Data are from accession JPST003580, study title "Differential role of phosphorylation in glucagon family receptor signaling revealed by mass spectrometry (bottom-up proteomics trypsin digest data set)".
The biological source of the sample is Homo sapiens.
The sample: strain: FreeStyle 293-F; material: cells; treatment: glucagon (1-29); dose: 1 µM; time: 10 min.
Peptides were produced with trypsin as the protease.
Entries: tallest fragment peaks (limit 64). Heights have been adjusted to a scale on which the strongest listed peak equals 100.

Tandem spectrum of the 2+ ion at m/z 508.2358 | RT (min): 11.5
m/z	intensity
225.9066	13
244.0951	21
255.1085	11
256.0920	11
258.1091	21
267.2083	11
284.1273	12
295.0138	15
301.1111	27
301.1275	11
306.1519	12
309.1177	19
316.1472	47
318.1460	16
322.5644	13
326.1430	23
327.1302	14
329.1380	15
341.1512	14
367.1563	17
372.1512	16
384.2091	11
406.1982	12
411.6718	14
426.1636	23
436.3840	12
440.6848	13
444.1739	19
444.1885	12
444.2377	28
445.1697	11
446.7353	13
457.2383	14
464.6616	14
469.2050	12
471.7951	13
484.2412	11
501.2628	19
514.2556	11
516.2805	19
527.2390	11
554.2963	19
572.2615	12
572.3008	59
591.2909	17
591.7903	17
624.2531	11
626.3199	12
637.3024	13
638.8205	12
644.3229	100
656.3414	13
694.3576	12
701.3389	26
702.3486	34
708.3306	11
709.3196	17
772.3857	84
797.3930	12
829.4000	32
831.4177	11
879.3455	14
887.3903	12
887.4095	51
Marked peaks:
316.1472,y3
444.2377,y4
644.3229,y6
772.3857,y8
887.4095,y9
244.0951,b2
301.1111,b3
372.1512,b4
797.3930,b8
626.3199,y6-H2O
258.1091,internal GAE
Match: (+57.02)-ADGAEAKPAE [70%]; alternatively other [30%]
Precursor neutral mass: 1014.457 Da